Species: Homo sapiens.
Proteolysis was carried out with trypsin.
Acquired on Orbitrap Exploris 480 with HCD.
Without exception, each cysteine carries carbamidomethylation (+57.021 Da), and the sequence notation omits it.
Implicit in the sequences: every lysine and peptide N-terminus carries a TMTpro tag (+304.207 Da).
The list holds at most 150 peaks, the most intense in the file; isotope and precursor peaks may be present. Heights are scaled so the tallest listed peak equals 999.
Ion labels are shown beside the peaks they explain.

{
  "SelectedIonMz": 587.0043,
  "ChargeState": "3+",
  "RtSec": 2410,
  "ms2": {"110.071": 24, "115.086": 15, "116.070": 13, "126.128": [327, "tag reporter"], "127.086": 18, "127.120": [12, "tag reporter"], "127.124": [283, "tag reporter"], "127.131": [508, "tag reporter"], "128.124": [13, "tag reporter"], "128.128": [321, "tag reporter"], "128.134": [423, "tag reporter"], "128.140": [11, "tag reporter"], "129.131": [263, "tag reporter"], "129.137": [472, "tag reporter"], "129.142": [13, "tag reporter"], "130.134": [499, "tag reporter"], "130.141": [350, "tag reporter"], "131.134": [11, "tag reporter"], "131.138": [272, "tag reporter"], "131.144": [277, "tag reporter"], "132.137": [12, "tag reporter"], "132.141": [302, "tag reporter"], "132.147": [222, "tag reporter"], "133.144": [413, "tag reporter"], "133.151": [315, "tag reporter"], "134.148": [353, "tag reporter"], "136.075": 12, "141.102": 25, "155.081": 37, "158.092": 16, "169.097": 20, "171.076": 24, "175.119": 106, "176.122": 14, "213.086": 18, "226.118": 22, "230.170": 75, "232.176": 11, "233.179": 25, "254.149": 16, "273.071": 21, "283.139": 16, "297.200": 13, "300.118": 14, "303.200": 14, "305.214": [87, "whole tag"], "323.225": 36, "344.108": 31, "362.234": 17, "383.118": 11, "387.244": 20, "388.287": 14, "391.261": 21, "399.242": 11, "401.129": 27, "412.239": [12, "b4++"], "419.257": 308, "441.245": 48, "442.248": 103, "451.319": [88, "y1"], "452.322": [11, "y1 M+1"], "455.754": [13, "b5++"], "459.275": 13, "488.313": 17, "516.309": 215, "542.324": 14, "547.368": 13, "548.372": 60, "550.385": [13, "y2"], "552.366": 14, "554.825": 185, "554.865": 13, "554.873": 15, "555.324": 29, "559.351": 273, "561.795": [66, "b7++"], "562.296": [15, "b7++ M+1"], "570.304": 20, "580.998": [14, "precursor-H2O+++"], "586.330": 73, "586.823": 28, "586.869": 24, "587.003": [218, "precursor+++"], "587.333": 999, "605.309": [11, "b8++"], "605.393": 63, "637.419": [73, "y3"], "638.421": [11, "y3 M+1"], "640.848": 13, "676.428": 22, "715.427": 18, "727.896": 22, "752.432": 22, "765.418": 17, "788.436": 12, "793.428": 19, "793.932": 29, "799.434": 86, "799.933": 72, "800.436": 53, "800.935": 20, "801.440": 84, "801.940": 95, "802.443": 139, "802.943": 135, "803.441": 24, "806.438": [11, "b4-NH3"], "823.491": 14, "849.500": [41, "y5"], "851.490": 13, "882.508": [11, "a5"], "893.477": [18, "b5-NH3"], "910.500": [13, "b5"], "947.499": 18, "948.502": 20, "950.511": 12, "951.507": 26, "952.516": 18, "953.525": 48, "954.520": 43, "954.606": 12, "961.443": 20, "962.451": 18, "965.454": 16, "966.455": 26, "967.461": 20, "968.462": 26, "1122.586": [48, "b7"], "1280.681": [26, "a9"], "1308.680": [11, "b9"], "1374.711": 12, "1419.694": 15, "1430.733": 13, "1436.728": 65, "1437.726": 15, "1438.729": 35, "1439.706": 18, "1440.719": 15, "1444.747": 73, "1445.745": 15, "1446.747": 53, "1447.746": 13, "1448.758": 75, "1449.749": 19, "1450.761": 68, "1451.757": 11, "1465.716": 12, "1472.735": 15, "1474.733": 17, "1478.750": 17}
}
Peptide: FRQSSPDSVK
Estimated confidence: 90%
Modified residues: only the fixed ones
Cleavages seen: 5 of 9
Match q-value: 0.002
Observed mass: 1757.991 Da